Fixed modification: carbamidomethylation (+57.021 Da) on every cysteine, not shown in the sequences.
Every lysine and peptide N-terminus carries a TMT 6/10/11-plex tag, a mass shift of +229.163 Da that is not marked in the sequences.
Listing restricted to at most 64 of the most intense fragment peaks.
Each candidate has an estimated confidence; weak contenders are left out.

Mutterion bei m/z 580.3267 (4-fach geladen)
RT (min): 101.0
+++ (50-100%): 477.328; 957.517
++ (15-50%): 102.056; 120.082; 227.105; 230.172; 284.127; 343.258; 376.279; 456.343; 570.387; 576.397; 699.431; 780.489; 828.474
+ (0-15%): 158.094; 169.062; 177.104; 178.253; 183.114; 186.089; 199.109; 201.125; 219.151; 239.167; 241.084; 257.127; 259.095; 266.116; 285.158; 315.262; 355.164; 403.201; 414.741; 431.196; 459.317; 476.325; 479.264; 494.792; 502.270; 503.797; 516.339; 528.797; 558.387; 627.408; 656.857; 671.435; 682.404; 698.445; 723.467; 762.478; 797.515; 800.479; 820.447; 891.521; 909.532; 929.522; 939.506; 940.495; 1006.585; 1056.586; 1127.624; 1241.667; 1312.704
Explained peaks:
102.056,imm(E)
120.082,imm(F)
158.094,int AN-CO
183.114,int VT-H2O
186.089,int AN
199.109,int PE-CO
201.125,int VT
227.105,int PE
230.172,tag ion
239.167,y2++
241.084,int EE-H2O
257.127,int ANA
259.095,int EE
266.116,int PEG-H2O
284.127,int PEG
285.158,int VAN
315.262,a1
343.258,b1
355.164,int APEG
376.279,y1
431.196,int PEGF
456.343,b2
459.317,y2-H2O
477.328,y2
494.792,y7-H2O++
503.797,y7++
558.387,y3-H2O
570.387,b3
576.397,y3
671.435,a4
682.404,b4-NH3
699.431,b4
723.467,y4
762.478,y5-H2O
780.489,y5
800.479,a5
828.474,b5
891.521,y6-H2O
909.532,y6
929.522,a6
939.506,b6-H2O
940.495,b6-NH3
957.517,b6
1006.585,y7
1056.586,b7
1127.624,b8
1241.667,b9
1312.704,b10
Candidate peptides:
* LLNEEEVANAPEGFVTK | very high, 99%
Monoisotopic mass: 2317.2571 Da; Bonds covered: 16 of 16; Protein: Pyruvate:ferredoxin oxidoreductase (Dhaf_0054, B8FY18); Position in protein: 710-726; Organism: Desulfitobacterium hafniense; Stretches of unproven order: none

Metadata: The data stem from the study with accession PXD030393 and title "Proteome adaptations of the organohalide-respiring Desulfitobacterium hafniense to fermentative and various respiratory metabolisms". The sample derives from Desulfitobacterium hafniense DCB-2. Sample conditions: strain: DCB-2; material: cells; extract: OFF-Gel peptide fraction; fraction: 01. The proteins had been digested by trypsin. Instrument: Orbitrap Fusion Lumos (fragmentation by HCD).